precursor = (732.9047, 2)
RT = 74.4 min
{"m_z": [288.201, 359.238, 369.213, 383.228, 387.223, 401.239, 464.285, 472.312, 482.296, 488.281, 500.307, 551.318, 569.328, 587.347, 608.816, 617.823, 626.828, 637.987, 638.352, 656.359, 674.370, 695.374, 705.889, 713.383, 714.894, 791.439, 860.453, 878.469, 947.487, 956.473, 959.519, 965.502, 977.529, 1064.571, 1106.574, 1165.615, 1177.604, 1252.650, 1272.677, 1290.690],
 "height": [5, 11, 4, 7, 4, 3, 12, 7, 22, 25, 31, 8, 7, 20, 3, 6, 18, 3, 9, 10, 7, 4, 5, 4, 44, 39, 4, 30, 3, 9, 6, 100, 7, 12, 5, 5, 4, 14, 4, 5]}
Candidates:
* VLSTVSSGFVEALR - 0.99
PTMs: none
Elemental formula: C65H109N17O21
Calculated mass: 1463.7984 Da
Precursor mass error: -2.4 ppm
Order not fixed by the main ion series: V1-L2, G8-V10
Explained peaks:
ion	m/z
y2	288.201
y3	359.238
b4-H2O	383.228
b4	401.239
a5	472.312
b5-H2O	482.296
y4	488.281
b5	500.307
b6-H2O	569.328
y12-H2O^2	617.823
y12^2	626.828
b7-H2O	656.359
b7	674.370
b8-H2O	713.383
y7	791.439
b9-H2O	860.453
y9-H2O	947.487
b10-H2O	959.519
y9	965.502
b10	977.529
y10	1064.571
b11	1106.574
y11	1165.615
b12	1177.604
y12	1252.650
b13-H2O	1272.677
b13	1290.690

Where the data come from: Digestion protease: trypsin. Instrument used: LTQ Orbitrap Velos. Fragmentation used: CID.